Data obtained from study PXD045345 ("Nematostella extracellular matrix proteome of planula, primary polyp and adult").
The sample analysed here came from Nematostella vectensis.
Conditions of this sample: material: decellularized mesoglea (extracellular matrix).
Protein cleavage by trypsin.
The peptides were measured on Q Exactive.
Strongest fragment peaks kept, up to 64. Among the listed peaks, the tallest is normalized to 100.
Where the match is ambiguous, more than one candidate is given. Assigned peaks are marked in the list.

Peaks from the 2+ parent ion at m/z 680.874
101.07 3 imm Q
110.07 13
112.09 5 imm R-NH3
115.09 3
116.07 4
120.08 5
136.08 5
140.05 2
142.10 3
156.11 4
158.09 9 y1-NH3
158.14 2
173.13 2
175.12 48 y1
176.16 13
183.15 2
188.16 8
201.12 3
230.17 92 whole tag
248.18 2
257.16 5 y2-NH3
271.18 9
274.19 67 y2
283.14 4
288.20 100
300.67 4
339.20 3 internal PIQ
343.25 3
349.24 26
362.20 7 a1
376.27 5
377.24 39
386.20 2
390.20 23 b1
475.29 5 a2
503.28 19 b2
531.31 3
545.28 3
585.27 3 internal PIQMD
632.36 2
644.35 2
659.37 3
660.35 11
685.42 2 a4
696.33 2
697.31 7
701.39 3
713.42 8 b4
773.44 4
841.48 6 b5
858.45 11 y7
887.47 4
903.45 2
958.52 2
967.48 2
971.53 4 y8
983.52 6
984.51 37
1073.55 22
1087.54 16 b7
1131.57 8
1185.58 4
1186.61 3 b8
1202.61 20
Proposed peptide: (+229.16)-C(+57.02)LPIQMDVR
Assignment confidence: highly likely
Molecular formula: C55[13C]4H102N15[15N]O16S2; Theoretical neutral mass: 1359.7206 Da; Cleavages seen: 6 of 8; Neutral mass: 1359.733 Da; Order not fixed by the main ion series: P3-I4, M6-D7